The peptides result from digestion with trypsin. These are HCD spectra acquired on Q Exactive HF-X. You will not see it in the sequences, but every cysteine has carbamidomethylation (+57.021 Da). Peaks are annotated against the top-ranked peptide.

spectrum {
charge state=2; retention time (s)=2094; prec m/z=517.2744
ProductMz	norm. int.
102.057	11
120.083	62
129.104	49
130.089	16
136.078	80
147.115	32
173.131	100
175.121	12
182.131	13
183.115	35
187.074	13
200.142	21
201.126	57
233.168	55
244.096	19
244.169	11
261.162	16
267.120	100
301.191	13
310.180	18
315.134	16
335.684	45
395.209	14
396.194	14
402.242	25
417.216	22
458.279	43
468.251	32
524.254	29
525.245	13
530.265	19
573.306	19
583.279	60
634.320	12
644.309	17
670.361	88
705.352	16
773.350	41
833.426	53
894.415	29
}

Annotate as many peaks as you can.
175.121 y1
458.279 y4
573.306 y5
670.361 y6
335.684 y6++
833.426 y7
417.216 y7++
201.126 b2
183.115 b2-H2O
173.131 a2
136.078 immonium Y

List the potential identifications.
TVYPDSPVR
Est. probability: 0.99